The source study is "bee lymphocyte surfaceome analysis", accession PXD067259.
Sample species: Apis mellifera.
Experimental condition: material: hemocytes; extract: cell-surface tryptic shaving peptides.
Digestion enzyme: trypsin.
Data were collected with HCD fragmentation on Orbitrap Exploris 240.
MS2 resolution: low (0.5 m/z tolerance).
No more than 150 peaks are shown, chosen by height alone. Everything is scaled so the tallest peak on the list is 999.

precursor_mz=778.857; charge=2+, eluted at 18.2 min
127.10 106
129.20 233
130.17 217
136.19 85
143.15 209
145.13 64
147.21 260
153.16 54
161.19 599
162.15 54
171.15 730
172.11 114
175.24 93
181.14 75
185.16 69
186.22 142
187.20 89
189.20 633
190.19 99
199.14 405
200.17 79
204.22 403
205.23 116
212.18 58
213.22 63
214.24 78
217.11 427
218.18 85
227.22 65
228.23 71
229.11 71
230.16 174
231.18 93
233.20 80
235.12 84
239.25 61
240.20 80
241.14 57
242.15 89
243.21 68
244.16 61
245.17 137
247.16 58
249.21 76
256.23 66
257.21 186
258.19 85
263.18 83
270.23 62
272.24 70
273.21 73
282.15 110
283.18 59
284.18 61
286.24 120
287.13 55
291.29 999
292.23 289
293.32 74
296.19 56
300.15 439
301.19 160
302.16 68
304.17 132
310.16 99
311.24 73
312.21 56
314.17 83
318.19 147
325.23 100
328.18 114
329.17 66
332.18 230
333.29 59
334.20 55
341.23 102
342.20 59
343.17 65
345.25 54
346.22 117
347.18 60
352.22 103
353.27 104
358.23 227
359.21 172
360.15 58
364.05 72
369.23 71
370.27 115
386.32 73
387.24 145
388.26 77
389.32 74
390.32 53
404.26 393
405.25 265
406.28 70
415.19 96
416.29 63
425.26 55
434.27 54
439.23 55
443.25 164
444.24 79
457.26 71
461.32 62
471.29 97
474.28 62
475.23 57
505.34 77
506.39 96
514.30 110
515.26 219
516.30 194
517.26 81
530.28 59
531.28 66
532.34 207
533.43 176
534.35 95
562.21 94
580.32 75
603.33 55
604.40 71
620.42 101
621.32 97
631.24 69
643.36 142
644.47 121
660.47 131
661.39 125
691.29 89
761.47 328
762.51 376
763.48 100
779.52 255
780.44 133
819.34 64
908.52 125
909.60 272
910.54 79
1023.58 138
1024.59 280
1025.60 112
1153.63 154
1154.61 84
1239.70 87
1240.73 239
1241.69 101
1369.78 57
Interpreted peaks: 147.21 y1 +K | 204.22 y2 +G | 291.29 y3 +S | 404.26 y4 +I | 532.34 y5 +Q | 660.47 y6 +Q | 761.47 y7 +T | 908.52 y8 +F | 1023.58 y9 +D | 1239.70 y11 +SE | 620.42 y11^2+ | 189.20 b2 +TS | 318.19 b3 +E | 405.25 b4 +S | 1153.63 b10 | 129.20 y1-H2O | 186.22 y2-H2O | 273.21 y3-H2O | 386.32 y4-H2O | 171.15 b2-H2O | 300.15 b3-H2O | 387.24 b4-H2O | 631.24 b6-H2O | 161.19 a2 | 406.28 b4 isotope | 1154.61 b10 isotope
Call: TSESEDFTQQISGK - 0.99
Modifications: none | Explained intensity: 35% | Cleavages seen: 12 of 13 | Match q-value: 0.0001 | Measured neutral mass: 1555.699 Da | Stretches of unproven order: T1-S2